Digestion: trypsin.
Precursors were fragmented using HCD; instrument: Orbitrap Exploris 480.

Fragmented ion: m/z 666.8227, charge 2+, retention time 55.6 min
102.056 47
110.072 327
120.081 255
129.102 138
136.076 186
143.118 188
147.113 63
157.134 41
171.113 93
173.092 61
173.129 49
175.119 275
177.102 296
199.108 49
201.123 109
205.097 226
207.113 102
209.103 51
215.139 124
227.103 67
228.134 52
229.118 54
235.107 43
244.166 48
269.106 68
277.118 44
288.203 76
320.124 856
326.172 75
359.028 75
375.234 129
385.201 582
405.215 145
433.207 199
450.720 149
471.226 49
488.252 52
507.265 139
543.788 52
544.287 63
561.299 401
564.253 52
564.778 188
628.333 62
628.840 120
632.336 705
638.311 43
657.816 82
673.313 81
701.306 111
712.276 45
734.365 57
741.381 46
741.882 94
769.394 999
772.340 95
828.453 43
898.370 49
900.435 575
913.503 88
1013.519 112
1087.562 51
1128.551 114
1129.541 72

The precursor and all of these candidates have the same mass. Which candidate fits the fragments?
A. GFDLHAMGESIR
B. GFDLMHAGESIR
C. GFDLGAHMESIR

B
The number of matched b and y ions is 15 for A, 20 for B and 13 for C.

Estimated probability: 99%
Fragment assignments: 102.056 = immonium E | 110.072 = immonium H | 120.081 = immonium F | 173.129 = internal SI-CO | 175.119 = y1 | 177.102 = a2 | 201.123 = internal SI | 205.097 = b2 | 209.103 = internal HA | 229.118 = internal DL | 269.106 = internal MH | 288.203 = y2 | 320.124 = b3 | 375.234 = y3 | 385.201 = y7^2+ | 405.215 = a4 | 433.207 = b4 | 450.720 = y8^2+ | 507.265 = y9^2+ | 561.299 = y5 | 564.253 = b5 | 564.778 = y10^2+ | 632.336 = y6 | 638.311 = y11^2+ | 657.816 = parent-H2O^2+ | 673.313 = a6 | 701.306 = b6 | 769.394 = y7 | 772.340 = b7 | 900.435 = y8 | 1013.519 = y9 | 1128.551 = y10